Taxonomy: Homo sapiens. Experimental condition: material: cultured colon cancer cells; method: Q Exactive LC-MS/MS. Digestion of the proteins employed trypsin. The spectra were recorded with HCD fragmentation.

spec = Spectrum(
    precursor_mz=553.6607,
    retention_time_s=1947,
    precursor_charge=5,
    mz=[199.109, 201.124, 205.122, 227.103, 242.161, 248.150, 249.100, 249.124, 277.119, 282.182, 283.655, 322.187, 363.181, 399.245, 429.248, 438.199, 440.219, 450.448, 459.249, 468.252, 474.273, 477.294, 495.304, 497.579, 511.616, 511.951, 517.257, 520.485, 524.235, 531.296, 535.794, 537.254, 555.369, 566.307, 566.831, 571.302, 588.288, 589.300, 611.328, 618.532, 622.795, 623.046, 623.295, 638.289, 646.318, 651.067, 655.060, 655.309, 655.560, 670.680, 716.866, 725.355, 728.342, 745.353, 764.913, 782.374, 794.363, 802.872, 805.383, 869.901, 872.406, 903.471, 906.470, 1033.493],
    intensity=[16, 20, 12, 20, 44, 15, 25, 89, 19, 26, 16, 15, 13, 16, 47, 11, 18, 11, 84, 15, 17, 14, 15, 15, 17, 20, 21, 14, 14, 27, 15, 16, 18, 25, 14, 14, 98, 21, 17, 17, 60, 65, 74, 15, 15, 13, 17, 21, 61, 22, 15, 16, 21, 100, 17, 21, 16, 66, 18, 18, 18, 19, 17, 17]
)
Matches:
* FEGGRKPDSWDGNREPGPGHEHFR (prob. 0.90)
Formula: C120H170N40O37
Calculated mass: 2763.2651 Da
Explained intensity: 37%
Cleavages seen: 10 of 23
Protein match: pre-mRNA 3' end processing protein WDR33 (WDR33, Q9C0J8)
Residues: 1173-1196
Measured neutral mass: 2763.267 Da
Ion assignments: y(2) 322.187, y(3) 459.249, y(4) 588.288, y(5) 725.355, y(5)(2+) 363.181, y(6) 782.374, y(7)(2+) 440.219, y(9) 1033.493, y(9)(2+) 517.257, y(13)(2+) 745.353, y(14)(2+) 802.872, b(2) 277.119, b(11)(2+) 638.289, y(14)-17(2+) 794.363, a(2) 249.124, internal-GGRK 399.245